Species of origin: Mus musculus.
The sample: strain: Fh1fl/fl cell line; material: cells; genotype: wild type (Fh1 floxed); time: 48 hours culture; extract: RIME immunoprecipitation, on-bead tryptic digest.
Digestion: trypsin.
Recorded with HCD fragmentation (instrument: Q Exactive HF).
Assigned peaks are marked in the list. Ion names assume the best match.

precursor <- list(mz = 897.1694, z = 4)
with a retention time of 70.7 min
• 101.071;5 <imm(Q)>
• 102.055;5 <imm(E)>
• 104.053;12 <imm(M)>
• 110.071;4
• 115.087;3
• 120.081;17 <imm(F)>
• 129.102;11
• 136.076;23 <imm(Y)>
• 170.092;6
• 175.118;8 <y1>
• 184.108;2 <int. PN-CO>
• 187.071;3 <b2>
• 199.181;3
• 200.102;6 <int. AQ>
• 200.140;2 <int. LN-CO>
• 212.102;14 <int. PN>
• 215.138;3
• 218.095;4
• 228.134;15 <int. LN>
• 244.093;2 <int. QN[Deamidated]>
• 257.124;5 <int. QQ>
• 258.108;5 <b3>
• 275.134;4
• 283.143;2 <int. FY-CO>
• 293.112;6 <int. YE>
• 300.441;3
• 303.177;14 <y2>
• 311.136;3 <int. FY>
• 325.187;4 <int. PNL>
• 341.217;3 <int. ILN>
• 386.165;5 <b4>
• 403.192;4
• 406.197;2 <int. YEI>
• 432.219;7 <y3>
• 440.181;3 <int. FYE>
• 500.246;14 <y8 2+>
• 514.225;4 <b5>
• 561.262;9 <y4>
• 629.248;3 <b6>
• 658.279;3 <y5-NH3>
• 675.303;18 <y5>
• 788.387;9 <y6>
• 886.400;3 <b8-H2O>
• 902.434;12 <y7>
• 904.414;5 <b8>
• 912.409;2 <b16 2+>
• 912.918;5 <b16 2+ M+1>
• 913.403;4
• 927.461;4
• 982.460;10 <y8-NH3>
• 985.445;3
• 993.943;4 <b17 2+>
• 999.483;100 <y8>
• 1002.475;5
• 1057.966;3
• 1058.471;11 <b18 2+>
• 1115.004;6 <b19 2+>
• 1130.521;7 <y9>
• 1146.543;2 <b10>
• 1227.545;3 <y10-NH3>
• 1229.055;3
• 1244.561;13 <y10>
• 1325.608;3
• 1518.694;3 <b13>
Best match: ADAQQN[Deamidated]KFNKDQQ[Deamidated]SAFYEILNMPNLNEEQR (confidence 40%); or ADAQQN[Deamidated]KFNKDQ[Deamidated]QSAFYEILNMPNLNEEQR (confidence 35%); or ADAQQN[Deamidated]KFN[Deamidated]KDQQSAFYEILNMPNLNEEQR (confidence 20%)
The fragments leave the site open.
Taxon: Staphylococcus aureus
Precursor neutral mass: 3584.648 Da